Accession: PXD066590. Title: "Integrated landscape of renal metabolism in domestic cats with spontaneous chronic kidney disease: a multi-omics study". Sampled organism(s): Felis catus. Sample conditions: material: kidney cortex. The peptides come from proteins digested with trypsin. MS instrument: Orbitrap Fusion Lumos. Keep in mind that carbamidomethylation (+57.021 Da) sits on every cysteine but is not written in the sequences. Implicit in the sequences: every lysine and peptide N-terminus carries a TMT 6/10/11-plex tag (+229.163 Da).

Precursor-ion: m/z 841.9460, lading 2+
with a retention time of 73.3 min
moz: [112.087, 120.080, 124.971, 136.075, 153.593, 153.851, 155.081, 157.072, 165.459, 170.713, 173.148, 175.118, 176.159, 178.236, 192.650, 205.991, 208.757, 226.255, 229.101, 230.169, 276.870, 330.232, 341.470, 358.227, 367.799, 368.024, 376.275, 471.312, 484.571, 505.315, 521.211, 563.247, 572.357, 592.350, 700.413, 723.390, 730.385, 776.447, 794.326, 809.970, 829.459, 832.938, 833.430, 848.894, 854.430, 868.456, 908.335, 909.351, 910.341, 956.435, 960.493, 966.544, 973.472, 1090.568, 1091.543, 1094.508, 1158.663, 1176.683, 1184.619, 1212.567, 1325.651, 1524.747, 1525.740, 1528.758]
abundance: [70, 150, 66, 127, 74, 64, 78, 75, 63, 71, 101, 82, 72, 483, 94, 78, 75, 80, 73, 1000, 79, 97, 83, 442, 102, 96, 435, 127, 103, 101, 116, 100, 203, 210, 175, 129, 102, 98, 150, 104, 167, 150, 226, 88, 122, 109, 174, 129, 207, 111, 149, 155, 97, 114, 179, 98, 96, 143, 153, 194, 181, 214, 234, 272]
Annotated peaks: 376.275: y1 | 505.315: y2 | 592.350: y3 | 723.390: y4 | 854.430: y5 | 1212.567: y8 | 1325.651: y9 | 358.227: b1 | 471.312: b2 | 572.357: b3 | 700.413: b4 | 829.459: b5 | 960.493: b6 | 1091.543: b7 | 1094.508: y7-NH3 | 330.232: a1 | 832.938: parent-H2O++ | 833.430: parent-NH3++ | 230.169: tag ion
ID: QLTQEMMSEK
Posterior probability: 0.99
PTMs: only the fixed ones | Elemental formula: C65[13C]8H125N15[15N]2O23S2 | Calculated mass: 1681.8785 Da | Error: -0.6 ppm | Intensity explained: 45% | Backbone bonds with an ion: 9 of 9 | Organism: Felis catus | Neutral mass: 1681.877 Da